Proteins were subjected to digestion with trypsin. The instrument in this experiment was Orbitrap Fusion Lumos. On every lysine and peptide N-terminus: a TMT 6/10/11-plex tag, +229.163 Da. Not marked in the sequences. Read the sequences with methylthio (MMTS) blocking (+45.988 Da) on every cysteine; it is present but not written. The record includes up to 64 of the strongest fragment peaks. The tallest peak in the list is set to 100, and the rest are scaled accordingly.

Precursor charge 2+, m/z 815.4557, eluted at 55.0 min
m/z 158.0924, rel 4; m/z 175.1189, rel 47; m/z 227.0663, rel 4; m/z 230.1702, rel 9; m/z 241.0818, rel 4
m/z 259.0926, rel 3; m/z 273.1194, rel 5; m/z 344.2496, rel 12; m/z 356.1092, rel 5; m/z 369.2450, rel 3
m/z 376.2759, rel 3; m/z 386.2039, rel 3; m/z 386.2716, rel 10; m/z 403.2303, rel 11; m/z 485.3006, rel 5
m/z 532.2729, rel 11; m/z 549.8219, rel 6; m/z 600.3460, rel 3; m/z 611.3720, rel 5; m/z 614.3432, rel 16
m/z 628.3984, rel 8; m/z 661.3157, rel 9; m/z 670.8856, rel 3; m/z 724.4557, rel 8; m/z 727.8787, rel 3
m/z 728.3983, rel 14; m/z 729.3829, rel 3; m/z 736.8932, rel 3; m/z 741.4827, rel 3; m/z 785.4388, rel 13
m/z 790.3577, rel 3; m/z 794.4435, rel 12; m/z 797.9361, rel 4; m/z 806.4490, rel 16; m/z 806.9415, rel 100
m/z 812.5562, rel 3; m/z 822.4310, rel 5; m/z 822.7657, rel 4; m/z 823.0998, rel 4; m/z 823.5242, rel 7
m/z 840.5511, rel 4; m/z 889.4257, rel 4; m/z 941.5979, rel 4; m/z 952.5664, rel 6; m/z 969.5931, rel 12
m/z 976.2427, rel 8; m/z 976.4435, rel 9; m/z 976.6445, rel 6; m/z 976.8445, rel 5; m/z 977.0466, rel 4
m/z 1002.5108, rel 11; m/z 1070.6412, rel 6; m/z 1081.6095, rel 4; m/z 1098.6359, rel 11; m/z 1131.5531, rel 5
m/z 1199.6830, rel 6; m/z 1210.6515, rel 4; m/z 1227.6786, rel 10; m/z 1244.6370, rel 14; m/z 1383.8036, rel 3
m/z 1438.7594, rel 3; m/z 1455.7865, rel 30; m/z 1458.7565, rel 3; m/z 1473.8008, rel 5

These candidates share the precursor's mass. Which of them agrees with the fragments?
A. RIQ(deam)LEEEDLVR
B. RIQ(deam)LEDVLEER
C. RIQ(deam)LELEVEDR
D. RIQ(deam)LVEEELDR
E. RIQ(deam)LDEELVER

Result: D, RIQ(deam)LVEEELDR. Series b and y, matched ions: 10 for A, 10 for B, 11 for C, 22 for D and 13 for E.

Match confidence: almost certain
Peak assignments:
* 158.0924 = y_1-NH3
* 175.1189 = y_1
* 230.1702 = intact tag
* 241.0818 = int EE-H2O
* 259.0926 = int EE
* 273.1194 = y_2-NH3
* 386.2039 = y_3-NH3
* 386.2716 = b_1
* 403.2303 = y_3
* 485.3006 = b_6²⁺
* 532.2729 = y_4
* 549.8219 = b_7²⁺
* 611.3720 = b_3-NH3
* 614.3432 = b_8²⁺
* 628.3984 = b_3
* 661.3157 = y_5
* 670.8856 = b_9²⁺
* 724.4557 = b_4-NH3
* 728.3983 = b_10²⁺
* 741.4827 = b_4
* 790.3577 = y_6
* 806.4490 = prec-H2O²⁺
* 806.9415 = prec-NH3²⁺
* 812.5562 = a_5
* 823.5242 = b_5-NH3
* 840.5511 = b_5
* 889.4257 = y_7
* 941.5979 = a_6
* 952.5664 = b_6-NH3
* 969.5931 = b_6
* 1002.5108 = y_8
* 1070.6412 = a_7
* 1081.6095 = b_7-NH3
* 1098.6359 = b_7
* 1131.5531 = y_9
* 1199.6830 = a_8
* 1210.6515 = b_8-NH3
* 1227.6786 = b_8
* 1244.6370 = y_10
* 1438.7594 = b_10-NH3
* 1455.7865 = b_10